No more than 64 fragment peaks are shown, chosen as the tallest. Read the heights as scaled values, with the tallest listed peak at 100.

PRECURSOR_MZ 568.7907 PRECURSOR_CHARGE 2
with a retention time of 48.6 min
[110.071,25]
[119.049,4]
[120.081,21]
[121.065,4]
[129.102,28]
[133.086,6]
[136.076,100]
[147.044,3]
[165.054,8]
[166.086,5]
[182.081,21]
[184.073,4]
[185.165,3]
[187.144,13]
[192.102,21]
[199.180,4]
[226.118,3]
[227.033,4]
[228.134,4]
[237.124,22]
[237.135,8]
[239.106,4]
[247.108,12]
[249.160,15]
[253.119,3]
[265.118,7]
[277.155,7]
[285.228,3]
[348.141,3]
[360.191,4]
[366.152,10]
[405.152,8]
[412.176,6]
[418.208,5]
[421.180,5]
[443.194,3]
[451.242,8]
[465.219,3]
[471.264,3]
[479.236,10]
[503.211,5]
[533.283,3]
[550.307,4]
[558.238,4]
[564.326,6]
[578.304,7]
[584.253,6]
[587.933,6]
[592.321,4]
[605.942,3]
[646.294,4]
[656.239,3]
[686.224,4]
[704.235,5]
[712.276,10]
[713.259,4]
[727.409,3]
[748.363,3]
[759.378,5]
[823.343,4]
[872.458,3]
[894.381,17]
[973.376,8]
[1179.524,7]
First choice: YTILNNHVY, very high, 99%
Modifications: none | Calculated mass: 1135.5662 Da | Precursor mass error: +0.6 ppm | Explained intensity: 41% | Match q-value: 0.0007 | Taxon: Homo sapiens | Order not fixed by the main ion series: Y1-T2, H7-V8
Assigned peaks:
imm(Y)	136.076
imm(H)	110.071
a2	237.124
y1	182.081
b2-18	247.108
internal-LNNH	479.236
internal-NNH	366.152
b2	265.118
y6	759.378
y3	418.208
b3-18	360.191
y5	646.294
y7	872.458
internal-NNHV	465.219

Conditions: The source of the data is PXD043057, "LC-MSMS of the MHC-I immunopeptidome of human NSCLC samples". This one is from Homo sapiens. Sample conditions: material: lung tumor tissue; clinical group: non-small cell lung carcinoma; extract: MHC class I immunoprecipitation (W6/32), eluted peptides. The analysis was done without digesting the sample with a protease. What were the spectra measured on? orbitrap.